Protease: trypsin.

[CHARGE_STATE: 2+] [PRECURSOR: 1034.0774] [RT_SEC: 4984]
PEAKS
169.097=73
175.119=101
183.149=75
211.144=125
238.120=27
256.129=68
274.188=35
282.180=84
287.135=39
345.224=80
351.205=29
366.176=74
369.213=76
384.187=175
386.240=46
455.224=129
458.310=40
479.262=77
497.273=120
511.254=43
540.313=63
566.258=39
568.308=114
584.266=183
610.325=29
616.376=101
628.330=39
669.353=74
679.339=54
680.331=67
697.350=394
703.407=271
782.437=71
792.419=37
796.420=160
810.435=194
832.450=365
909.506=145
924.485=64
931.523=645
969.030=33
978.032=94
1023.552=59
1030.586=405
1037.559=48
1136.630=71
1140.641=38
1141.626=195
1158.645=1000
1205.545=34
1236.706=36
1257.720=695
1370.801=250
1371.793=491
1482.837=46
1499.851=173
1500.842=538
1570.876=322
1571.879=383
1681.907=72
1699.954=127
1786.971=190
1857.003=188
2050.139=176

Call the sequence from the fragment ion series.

Charge 2+ and m/z 1034.0774 put the neutral mass of the precursor at 2066.140 Da.

y ladder, starting at 19.018 for water plus a proton, read from the C-terminus:
y1 175.119: +156.101 = R
y2 274.188: +99.069 = V
y3 345.224: +71.036 = A
y4 458.310: +113.086 = L/I
y6 616.376: +158.066 = a gap that could be A + S, or G + T
y7 703.407: +87.031 = S
y8 832.450: +129.043 = E
y9 931.523: +99.073 = V
y10 1030.586: +99.063 = V
y11 1158.645: +128.059 = Q
y12 1257.720: +99.075 = V
y13 1370.801: +113.081 = L/I
y14 1499.851: +129.050 = E
y15 1570.876: +71.025 = A
y(n) 1857.003: +286.127 = a gap, not read here
From the end of the y ladder to the whole peptide (MH+): 210.14 = a gap that could be L/I + P

From a start of one proton (1.007), the b ions read from the N-terminal end:
b2 211.144: +210.137 = a gap that could be L/I + P
b3 282.180: +71.036 = A
b4 369.213: +87.033 = S
b5 497.273: +128.060 = Q
b6 568.308: +71.035 = A
b7 697.350: +129.042 = E
b8 810.435: +113.085 = L/I
b9 909.506: +99.071 = V
b10 1037.559: +128.053 = Q
b11 1136.630: +99.071 = V

Reading, N- to C-terminus: <210.137>ASQAELVQVVES<158.066>LAVR (unresolved stretches are given as masses). Any L could be I.

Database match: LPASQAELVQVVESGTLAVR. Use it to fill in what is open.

LP weighs 210.137, for the gap of 210.137.
GT weighs 158.069, for the gap of 158.066.
Whole peptide: calculated 2066.137 Da, measured 2066.140.

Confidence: confident, 99%
What each peak is: 169.097 is int PA, 175.119 is y1, 183.149 is a2, 211.144 is b2, 238.120 is int PAS-18, 256.129 is int PAS, 274.188 is y2, 282.180 is b3, 287.135 is int ASQ, 345.224 is y3, 351.205 is b4-18, 369.213 is b4, 384.187 is int PASQ, 455.224 is int PASQA, 458.310 is y4, 479.262 is b5-18, 497.273 is b5, 540.313 is a6, 568.308 is b6, 584.266 is int PASQAE, 616.376 is y6, 669.353 is a7, 679.339 is b7-18, 680.331 is b7-17, 697.350 is b7, 703.407 is y7, 782.437 is a8, 792.419 is b8-18, 810.435 is b8, 832.450 is y8, 909.506 is b9, 931.523 is y9, 969.030 is y19-17^2, 1030.586 is y10, 1037.559 is b10, 1136.630 is b11, 1140.641 is y11-18, 1141.626 is y11-17, 1158.645 is y11, 1257.720 is y12, 1370.801 is y13, 1499.851 is y14, 1570.876 is y15, 1571.879 is y15 iso1, 1681.907 is y16-17, 1857.003 is y18